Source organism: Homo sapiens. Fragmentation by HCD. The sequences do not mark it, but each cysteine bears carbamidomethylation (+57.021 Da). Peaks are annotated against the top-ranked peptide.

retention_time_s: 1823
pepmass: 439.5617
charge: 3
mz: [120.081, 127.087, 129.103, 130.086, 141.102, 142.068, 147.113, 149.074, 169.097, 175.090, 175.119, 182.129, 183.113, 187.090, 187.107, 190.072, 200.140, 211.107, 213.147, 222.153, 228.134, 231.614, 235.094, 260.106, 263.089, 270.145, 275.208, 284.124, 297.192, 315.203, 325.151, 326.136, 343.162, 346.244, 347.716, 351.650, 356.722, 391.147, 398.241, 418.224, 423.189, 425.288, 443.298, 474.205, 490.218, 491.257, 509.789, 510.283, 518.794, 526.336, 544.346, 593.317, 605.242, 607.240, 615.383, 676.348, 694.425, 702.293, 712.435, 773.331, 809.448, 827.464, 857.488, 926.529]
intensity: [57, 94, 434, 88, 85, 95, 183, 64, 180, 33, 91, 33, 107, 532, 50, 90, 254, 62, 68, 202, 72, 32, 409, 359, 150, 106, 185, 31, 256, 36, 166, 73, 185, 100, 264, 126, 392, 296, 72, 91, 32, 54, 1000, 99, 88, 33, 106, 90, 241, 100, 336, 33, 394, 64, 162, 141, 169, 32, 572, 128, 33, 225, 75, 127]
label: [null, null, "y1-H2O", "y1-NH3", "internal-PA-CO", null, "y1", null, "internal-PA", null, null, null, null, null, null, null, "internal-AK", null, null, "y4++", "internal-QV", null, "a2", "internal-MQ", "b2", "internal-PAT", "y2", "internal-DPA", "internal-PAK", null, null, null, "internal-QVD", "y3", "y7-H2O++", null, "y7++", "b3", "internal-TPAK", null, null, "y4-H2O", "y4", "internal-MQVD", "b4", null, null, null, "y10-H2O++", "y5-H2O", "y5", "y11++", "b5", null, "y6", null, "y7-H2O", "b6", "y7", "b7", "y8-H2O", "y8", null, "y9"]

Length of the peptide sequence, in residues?
Its length is 12 residues.

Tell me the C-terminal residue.
K, lysine.

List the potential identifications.
#1 MMQVDPATPAKK: 99%

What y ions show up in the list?
y1, y2, y3, y4, y5, y6, y7, y8, y9 and y11.